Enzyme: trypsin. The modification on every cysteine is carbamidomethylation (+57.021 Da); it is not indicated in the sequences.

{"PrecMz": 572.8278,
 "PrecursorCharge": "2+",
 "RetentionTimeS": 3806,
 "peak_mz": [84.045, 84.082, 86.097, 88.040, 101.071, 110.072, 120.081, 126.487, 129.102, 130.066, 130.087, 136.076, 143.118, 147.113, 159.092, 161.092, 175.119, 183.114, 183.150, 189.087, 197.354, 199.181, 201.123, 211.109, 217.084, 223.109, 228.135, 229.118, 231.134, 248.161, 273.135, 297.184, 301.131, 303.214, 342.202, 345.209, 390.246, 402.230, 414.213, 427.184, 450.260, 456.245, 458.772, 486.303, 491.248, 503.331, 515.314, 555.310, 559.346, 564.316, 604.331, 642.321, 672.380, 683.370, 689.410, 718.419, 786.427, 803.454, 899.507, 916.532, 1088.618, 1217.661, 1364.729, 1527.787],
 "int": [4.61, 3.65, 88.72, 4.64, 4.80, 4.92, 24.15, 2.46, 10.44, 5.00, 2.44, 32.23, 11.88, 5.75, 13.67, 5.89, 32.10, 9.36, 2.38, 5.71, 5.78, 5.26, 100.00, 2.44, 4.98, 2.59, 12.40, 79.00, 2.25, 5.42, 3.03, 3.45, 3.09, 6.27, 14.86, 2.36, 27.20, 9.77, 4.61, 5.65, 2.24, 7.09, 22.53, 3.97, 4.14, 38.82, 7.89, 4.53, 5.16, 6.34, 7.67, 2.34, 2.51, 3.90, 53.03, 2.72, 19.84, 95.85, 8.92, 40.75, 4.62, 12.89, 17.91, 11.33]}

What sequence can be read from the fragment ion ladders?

Charge 2+ and m/z 572.8278 put the neutral mass of the precursor at 1143.641 Da.

y ions, from the C-terminus, starting at water plus a proton (19.018):
y1 175.119: +156.101 = R
y2 303.214: +128.095 = K
y3 390.246: +87.032 = S
y4 503.331: +113.085 = L/I
y5 689.410: +186.079 = W
y6 803.454: +114.044 = N
y7 916.532: +113.078 = L/I
Beyond the last y ion, up to the whole peptide (MH+): 228.12 = tentatively D + L/I, or E + V, order unknown

b series (read from the N-terminus; start 1.007, a proton):
b2 229.118: +228.111 = tentatively D + L/I, or E + V, or M + P, order unknown
b3 342.202: +113.084 = L/I
b4 456.245: +114.043 = N
b5 642.321: +186.076 = W

So far the sequence reads <228.111>LNWLSKR, with masses in place of the unread parts. L = Leu or Ile.

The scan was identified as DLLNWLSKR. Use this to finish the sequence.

The gap of 228.111 is DL, calculated 228.111.
The peptide's calculated mass is 1143.640 Da.

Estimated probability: 99%
Explained peaks: 175.119 is y1; 303.214 is y2; 390.246 is y3; 503.331 is y4; 689.410 is y5; 345.209 is y5²⁺; 803.454 is y6; 402.230 is y6²⁺; 916.532 is y7; 458.772 is y7²⁺; 515.314 is y8²⁺; 229.118 is b2; 342.202 is b3; 456.245 is b4; 642.321 is b5; 486.303 is y4-NH3; 672.380 is y5-NH3; 786.427 is y6-NH3; 899.507 is y7-NH3; 450.260 is y7-NH3²⁺; 211.109 is b2-H2O; 88.040 is a1; 201.123 is a2; 564.316 is precursor-NH3²⁺; 228.135 is LN internal; 273.135 is NW-CO internal; 301.131 is NW internal; 414.213 is LNW internal; 84.082 is K-NH3 immonium; 86.097 is L/I immonium; 159.092 is W immonium
Further peaks fit a co-eluting peptide: TSYFEEFGLRPLTR, 3+, precursor 572.63. Ions: 189.087 is b2; 1088.618 is y9; 1217.661 is y10; 1364.729 is y11; 1527.787 is y12